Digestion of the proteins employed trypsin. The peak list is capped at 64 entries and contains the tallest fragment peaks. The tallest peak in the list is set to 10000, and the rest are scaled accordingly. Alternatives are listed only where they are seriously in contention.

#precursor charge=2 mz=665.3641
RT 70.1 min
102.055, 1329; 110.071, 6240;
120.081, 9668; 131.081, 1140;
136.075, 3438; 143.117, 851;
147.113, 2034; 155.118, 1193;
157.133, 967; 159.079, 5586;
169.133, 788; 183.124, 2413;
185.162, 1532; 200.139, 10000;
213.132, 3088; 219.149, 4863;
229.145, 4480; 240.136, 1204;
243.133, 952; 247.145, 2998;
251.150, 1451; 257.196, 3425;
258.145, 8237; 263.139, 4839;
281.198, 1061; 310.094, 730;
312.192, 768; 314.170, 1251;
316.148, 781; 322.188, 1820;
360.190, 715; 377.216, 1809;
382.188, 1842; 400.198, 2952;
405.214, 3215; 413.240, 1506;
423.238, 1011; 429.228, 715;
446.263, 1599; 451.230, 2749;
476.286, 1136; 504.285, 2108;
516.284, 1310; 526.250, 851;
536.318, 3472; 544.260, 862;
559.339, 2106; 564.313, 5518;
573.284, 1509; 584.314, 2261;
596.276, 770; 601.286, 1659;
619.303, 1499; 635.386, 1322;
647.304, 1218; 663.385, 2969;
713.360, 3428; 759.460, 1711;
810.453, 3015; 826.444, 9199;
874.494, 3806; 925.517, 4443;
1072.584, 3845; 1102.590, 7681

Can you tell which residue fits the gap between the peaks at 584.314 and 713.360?
The observed gap, 129.046, agrees with the residue mass of glutamate (E), 129.043.

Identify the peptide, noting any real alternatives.
TGVFVIEALHPF, probability 0.99

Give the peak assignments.
263.139 y2 | 400.198 y3 | 584.314 y5 | 713.360 y6 | 826.444 y7 | 925.517 y8 | 1072.584 y9 | 159.079 b2 | 258.145 b3 | 405.214 b4 | 504.285 b5 | 382.188 y3-H2O | 240.136 b3-H2O | 131.081 a2 | 377.216 a4 | 476.286 a5 | 314.170 int IEA | 322.188 int ALH | 413.240 int VIEA | 451.230 int EALH | 102.055 E immonium | 110.071 H immonium | 120.081 F immonium

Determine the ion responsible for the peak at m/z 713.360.
m/z 713.360 is assigned as y6, that is, the last 6 residues (EALHPF), charge 1+.

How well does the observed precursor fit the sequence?
We calculate m/z 665.3637, so the error is +0.6 ppm.